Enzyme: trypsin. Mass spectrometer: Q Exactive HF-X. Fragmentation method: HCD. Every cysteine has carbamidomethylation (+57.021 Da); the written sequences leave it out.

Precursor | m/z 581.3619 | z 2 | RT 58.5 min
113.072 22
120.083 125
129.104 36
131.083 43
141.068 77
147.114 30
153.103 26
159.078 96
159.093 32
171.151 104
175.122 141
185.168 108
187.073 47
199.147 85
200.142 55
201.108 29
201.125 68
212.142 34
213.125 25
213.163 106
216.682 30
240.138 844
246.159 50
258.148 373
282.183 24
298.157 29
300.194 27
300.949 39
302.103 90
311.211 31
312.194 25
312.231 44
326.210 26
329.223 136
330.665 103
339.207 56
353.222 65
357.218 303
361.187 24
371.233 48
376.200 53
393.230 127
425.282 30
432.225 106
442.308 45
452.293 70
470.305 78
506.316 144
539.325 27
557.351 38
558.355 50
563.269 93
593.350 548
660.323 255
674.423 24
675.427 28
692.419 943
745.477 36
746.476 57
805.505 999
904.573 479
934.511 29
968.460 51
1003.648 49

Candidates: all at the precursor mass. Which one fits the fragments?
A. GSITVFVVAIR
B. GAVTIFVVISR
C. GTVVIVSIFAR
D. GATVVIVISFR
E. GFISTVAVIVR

Choose C, GTVVIVSIFAR. Ion matches (b and y): 3 for A, 1 for B, 13 for C, 1 for D and 1 for E.

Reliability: confident
Ion assignments: y7 at 805.505, y6 at 692.419, b3-H2O at 240.138, y5 at 593.350, y8 at 904.573, b3 at 258.148, b4 at 357.218, y4 at 506.316, y1 at 175.122, a4 at 329.223, y3 at 393.230, imm F at 120.083, int(VI-CO) at 185.168, int(VI) at 213.163, int(VV-CO) at 171.151, b2 at 159.078, int(VV) at 199.147, b5 at 470.305, b2-H2O at 141.068, b5-H2O at 452.293, int(TV) at 201.125, b4-H2O at 339.207, y3-NH3 at 376.200, y2 at 246.159, y9 at 1003.648, a5 at 442.308, int(VVI) at 312.231, a2 at 131.083, int(TVV) at 300.194, int(TVV-H2O) at 282.183